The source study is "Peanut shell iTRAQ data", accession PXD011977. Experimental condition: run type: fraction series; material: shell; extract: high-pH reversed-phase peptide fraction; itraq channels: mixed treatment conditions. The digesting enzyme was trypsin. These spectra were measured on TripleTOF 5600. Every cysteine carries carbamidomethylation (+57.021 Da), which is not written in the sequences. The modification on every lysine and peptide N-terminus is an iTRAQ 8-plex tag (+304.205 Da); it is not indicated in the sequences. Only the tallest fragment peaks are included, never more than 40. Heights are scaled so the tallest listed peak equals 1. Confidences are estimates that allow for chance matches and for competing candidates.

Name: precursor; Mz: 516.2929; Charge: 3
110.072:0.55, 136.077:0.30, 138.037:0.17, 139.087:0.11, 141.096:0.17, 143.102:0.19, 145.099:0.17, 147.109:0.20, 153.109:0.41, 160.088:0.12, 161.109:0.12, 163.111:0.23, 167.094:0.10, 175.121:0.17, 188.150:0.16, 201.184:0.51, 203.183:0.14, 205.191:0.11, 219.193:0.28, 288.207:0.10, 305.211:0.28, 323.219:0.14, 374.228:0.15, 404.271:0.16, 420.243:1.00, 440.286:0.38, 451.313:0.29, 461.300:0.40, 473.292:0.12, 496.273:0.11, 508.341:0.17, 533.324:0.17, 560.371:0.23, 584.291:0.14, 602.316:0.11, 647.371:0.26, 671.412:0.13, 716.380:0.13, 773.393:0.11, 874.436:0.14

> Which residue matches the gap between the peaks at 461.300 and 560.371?
The gap equals 99.071 and corresponds to valine (V), which has a residue mass of 99.068.

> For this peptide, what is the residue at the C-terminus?
Residue: arginine (R).

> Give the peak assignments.
y1 175.121 | y2 288.207 | cleaved tag 305.211 | b2 461.300 | b3 560.371 | y5 602.316 | y6 716.380 | y7 773.393 | y8 874.436

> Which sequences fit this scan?
VGVLTGNQGEIR
Assignment confidence: 99%

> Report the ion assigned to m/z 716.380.
The peak at m/z 716.380 is the ion y6, which here means the last 6 residues (NQGEIR), charge 1+.

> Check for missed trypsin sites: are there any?
Zero missed sites.

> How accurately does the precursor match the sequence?
The m/z calculates to 516.3000, so the error is -13.7 ppm.